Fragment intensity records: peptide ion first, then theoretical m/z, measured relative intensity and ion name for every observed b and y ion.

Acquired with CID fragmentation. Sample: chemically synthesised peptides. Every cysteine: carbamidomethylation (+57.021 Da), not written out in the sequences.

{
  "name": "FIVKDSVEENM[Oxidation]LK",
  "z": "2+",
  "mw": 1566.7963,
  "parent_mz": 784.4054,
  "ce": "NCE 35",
  "peaks": [[1208.583,10000,"y10"],[1307.651,4299,"y11"],[360.228,3999,"b3"],[261.160,2400,"b2"],[1308.614,2300,"b11"],[654.811,1700,"b11^2"],[1421.698,900,"b12"],[524.271,800,"b9^2"],[390.184,700,"y6^2"],[711.353,700,"b12^2"],[690.382,600,"b6"],[710.871,600,"y12^2"],[965.461,500,"y8"],[488.323,400,"b4"],[604.795,300,"y10^2"],[650.318,300,"y5"],[1047.536,300,"b9"],[1161.579,300,"b10"],[260.197,200,"y2"],[521.275,200,"y4"],[581.293,200,"b10^2"],[603.350,200,"b5"],[1080.488,200,"y9"],[1420.735,200,"y12"],[395.229,100,"b7^2"],[789.451,100,"b7"],[918.493,100,"b8"]]
}

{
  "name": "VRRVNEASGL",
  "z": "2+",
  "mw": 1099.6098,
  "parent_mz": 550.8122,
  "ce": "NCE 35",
  "peaks": [[377.720,10000,"b6^2"],[485.265,8237,"b9^2"],[456.754,3530,"b8^2"],[413.238,2942,"b7^2"],[313.198,2354,"b5^2"],[412.278,2354,"b3"],[476.235,2354,"y5"],[845.448,2354,"y8"],[189.123,1765,"y2"],[276.155,1177,"y3"],[501.278,1177,"y9^2"],[256.177,588,"b2"]]
}

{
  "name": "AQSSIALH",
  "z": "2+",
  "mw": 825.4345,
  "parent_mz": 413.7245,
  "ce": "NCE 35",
  "peaks": [[627.346,10000,"y6"],[200.103,4099,"b2"],[540.314,1400,"y5"],[287.135,700,"b3"],[340.198,700,"y3"],[378.206,500,"y7^2"],[453.282,400,"y4"],[269.161,300,"y2"],[487.251,300,"b5"],[156.077,200,"y1"],[270.661,200,"y5^2"],[671.372,200,"b7"],[374.167,100,"b4"]]
}

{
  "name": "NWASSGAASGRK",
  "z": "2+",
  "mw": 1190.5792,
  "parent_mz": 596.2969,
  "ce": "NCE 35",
  "peaks": [[891.464,10000,"y10"],[820.427,8901,"y9"],[301.130,4199,"b2"],[372.167,3601,"b3"],[733.395,3501,"y8"],[646.363,3201,"y7"],[539.275,3000,"y11^2"],[518.305,2400,"y5"],[446.236,2300,"y10^2"],[447.267,1801,"y4"],[589.342,1200,"y6"],[360.235,700,"y3"],[410.717,600,"y9^2"],[459.199,600,"b4"],[674.289,600,"b7"],[745.326,500,"b8"],[1045.481,500,"b11"],[323.685,400,"y7^2"],[546.231,400,"b5"],[367.201,300,"y8^2"],[523.244,200,"b11^2"],[303.214,100,"y2"],[832.358,100,"b9"]]
}